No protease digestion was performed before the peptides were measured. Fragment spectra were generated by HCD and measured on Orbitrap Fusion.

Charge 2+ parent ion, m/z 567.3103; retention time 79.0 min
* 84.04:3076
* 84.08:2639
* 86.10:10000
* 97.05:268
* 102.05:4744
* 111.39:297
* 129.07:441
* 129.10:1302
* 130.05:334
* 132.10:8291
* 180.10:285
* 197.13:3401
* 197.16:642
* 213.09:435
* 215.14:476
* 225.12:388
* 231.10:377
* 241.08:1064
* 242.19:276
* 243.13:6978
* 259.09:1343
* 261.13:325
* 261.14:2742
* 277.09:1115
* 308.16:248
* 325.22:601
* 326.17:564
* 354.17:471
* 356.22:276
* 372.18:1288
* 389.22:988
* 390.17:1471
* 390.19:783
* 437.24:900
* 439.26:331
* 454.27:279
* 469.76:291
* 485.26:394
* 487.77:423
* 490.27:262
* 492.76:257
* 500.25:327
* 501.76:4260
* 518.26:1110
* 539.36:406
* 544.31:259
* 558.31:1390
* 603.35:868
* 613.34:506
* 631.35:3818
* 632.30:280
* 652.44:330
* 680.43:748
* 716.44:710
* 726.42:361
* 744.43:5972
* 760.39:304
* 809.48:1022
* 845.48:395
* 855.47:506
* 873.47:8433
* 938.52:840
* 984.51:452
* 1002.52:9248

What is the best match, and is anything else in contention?
KLM[Oxidation]ELLEEI
Estimated confidence: 0.99
Competing matches: none in contention

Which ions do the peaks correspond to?
* 132.10 = y1+
* 261.14 = y2+
* 390.19 = y3+
* 242.19 = b2+
* 389.22 = b3+
* 518.26 = b4+
* 631.35 = b5+
* 744.43 = b6+
* 873.47 = b7+
* 437.24 = b7++
* 1002.52 = b8+
* 501.76 = b8++
* 243.13 = y2-H2O+
* 372.18 = y3-H2O+
* 485.26 = y4-H2O+
* 325.22 = b3-CH4SO+
* 454.27 = b4-CH4SO+
* 500.25 = b4-H2O+
* 613.34 = b5-H2O+
* 680.43 = b6-CH4SO+
* 726.42 = b6-H2O+
* 809.48 = b7-CH4SO+
* 855.47 = b7-H2O+
* 938.52 = b8-CH4SO+
* 984.51 = b8-H2O+
* 492.76 = b8-H2O++
* 490.27 = a4+
* 603.35 = a5+
* 716.44 = a6+
* 845.48 = a7+
* 558.31 = parent-H2O++
* 231.10 = int(EE-CO)
* 241.08 = int(EE-H2O)
* 259.09 = int(EE)
* 261.13 = int(LM[Oxidation])
* 277.09 = int(M[Oxidation]E)
* 356.22 = int(ELL)
* 390.17 = int(LM[Oxidation]E)
* 84.04 = immonium E-H2O
* 84.08 = immonium K-NH3
* 86.10 = immonium L/I
* 102.05 = immonium E

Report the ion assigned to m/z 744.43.
That's b6+ at m/z 744.43, in other words the first 6 residues (KLMELL), charge 1+.

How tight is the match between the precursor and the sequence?
That is an error of +1.0 ppm, since the calculated m/z is 567.3098.

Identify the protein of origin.
N-alpha-acetyltransferase 20 (NAA20, P61599), residues 91 to 99.

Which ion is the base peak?
At m/z 86.10: immonium L/I, corresponding to the immonium ion of leucine or isoleucine.